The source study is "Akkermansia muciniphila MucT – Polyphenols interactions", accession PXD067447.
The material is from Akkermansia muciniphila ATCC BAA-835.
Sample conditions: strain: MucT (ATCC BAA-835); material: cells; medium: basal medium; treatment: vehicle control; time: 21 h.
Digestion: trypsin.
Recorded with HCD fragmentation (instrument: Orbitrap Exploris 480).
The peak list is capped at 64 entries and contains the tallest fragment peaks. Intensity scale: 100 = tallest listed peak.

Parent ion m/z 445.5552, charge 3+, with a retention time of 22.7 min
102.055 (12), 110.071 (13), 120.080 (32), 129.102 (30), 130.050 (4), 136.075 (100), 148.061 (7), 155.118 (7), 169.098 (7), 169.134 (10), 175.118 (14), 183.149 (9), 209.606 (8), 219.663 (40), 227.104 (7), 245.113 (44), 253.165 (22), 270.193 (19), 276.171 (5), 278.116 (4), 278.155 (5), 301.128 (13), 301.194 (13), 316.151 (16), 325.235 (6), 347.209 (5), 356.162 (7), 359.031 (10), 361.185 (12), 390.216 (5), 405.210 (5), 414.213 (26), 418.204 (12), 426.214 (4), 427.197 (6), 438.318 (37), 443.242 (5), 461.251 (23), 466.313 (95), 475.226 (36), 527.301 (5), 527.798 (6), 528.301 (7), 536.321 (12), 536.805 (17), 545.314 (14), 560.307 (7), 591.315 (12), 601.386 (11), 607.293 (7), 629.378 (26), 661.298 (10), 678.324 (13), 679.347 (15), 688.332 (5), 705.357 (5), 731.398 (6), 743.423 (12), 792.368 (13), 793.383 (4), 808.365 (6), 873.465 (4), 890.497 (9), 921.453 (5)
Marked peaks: 175.12 = y(1); 361.19 = y(3); 418.20 = y(4); 209.61 = y(4)++; 475.23 = y(5); 661.30 = y(7); 808.37 = y(8); 921.45 = y(9); 414.21 = b(3); 527.30 = b(4); 731.40 = b(6); 102.06 = imm(E); 110.07 = imm(H); 120.08 = imm(F); 136.08 = imm(Y)
Proposed sequence: IYHIFGEGGGER
How sure: near certain
Other possibilities: -
Chemical formula: C60H87N17O18; Calculated monoisotopic mass: 1333.6415 Da; Mass error: +1.7 ppm; Intensity explained: 31%; Bonds covered: 8 of 11; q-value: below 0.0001; Protein match: Iron-sulfur cluster carrier protein (Amuc_2037, B2UP76); Residues: 290-301; Protein's organism: Akkermansia muciniphila; Neutral mass: 1333.644 Da
Another precursor seems to contribute: IRPVYNFKAPE, charge 3, m/z 445.25; its peaks: 148.06 = y(1); 245.11 = y(2); 270.19 = b(2); 316.15 = y(3); 466.31 = b(4); 591.32 = y(5); 629.38 = b(5); 705.36 = y(6); 743.42 = b(6); 890.50 = b(7)